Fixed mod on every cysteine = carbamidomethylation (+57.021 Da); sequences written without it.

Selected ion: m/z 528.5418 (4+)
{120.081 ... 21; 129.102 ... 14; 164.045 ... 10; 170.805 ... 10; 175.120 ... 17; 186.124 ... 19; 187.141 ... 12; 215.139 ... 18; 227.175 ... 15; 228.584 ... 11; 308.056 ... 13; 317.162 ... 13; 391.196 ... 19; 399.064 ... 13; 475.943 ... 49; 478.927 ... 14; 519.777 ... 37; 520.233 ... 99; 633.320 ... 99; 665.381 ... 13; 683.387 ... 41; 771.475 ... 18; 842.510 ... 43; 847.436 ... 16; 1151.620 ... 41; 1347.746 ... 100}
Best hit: NVKGPVRDGDILTLLESER
Reliability: 90%
PTMs: none
Monoisotopic mass: 2110.1382 Da
Error: -0.1 ppm
Explained intensity: 69%
Observed mass: 2110.138 Da
Stretches of unproven order: N1-D10, S17-E18
Ion assignments: 175.120 (y1); 186.124 (a2); 215.139 (internal-LT); 227.175 (internal-IL); 317.162 (y5^2); 391.196 (y3); 519.777 (b10^2); 520.233 (y4); 633.320 (y5); 683.387 (b13^2); 847.436 (y7); 1151.620 (b11); 1347.746 (b13-H2O)

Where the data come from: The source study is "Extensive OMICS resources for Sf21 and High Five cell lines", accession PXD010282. Species listed for the study: Spodoptera frugiperda and Trichoplusia ni. Conditions of this sample: strain: High Five; material: cells; extract: tryptic peptides, high pH reversed-phase prefractionated; method: MaxQuant Andromeda peak list, HCD FTMS. Protease: trypsin. Fragment m/z values are singly charged equivalents where a charge could be assigned, and as recorded otherwise.